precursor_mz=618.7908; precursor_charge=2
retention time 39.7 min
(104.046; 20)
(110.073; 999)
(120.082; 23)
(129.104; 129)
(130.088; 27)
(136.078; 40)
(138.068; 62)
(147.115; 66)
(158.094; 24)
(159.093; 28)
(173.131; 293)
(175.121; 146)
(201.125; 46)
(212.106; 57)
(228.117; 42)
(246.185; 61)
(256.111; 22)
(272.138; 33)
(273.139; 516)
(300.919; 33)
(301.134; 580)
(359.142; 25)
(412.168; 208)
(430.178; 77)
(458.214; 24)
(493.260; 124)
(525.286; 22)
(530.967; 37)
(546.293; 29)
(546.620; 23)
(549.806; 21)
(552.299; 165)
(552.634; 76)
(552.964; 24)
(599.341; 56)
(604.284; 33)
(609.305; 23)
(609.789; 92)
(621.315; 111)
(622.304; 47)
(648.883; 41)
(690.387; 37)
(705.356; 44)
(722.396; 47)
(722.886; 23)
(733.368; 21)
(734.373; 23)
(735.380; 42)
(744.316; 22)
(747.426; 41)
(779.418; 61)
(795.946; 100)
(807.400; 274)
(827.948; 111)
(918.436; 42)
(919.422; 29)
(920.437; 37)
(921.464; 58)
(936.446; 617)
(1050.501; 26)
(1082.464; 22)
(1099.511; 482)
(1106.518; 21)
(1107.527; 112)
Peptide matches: {"HYEWQGFNR": "confident"}
Elemental formula: C57H73N17O15
Theoretical neutral mass: 1235.5472 Da
Precursor mass error: +16.0 ppm
Matched intensity: 66%
Assigned peaks:
(104.046; 20) (?)
(110.073; 999) (Imm-H)
(120.082; 23) (Imm-F)
(129.104; 129) (?)
(130.088; 27) (?)
(136.078; 40) (Imm-Y)
(138.068; 62) (?)
(147.115; 66) (?)
(158.094; 24) (y1-17)
(159.093; 28) (Imm-W)
(173.131; 293) (?)
(175.121; 146) (y1)
(201.125; 46) (?)
(212.106; 57) (?)
(228.117; 42) (?)
(246.185; 61) (?)
(256.111; 22) (?)
(272.138; 33) (y2-17)
(273.139; 516) (a2)
(300.919; 33) (?)
(301.134; 580) (b2)
(359.142; 25) (?)
(412.168; 208) (b3-18)
(430.178; 77) (b3)
(458.214; 24) (?)
(493.260; 124) (y4)
(525.286; 22) (?)
(530.967; 37) (?)
(546.293; 29) (?)
(546.620; 23) (?)
(549.806; 21) (?)
(552.299; 165) (?)
(552.634; 76) (?)
(552.964; 24) (?)
(599.341; 56) (?)
(604.284; 33) (?)
(609.305; 23) (?)
(609.789; 92) (parent-18(2+))
(621.315; 111) (y5)
(622.304; 47) (?)
(648.883; 41) (?)
(690.387; 37) (?)
(705.356; 44) (?)
(722.396; 47) (?)
(722.886; 23) (?)
(733.368; 21) (?)
(734.373; 23) (?)
(735.380; 42) (?)
(744.316; 22) (b5)
(747.426; 41) (?)
(779.418; 61) (?)
(795.946; 100) (?)
(807.400; 274) (y6)
(827.948; 111) (?)
(918.436; 42) (y7-18)
(919.422; 29) (y7-17)
(920.437; 37) (?)
(921.464; 58) (?)
(936.446; 617) (y7)
(1050.501; 26) (?)
(1082.464; 22) (?)
(1099.511; 482) (y8)
(1106.518; 21) (?)
(1107.527; 112) (?)

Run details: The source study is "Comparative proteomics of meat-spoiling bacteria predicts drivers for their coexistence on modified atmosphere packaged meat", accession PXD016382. The peptides come from proteins digested with trypsin. Mass spectrometer Q Exactive HF-X, fragmentation HCD.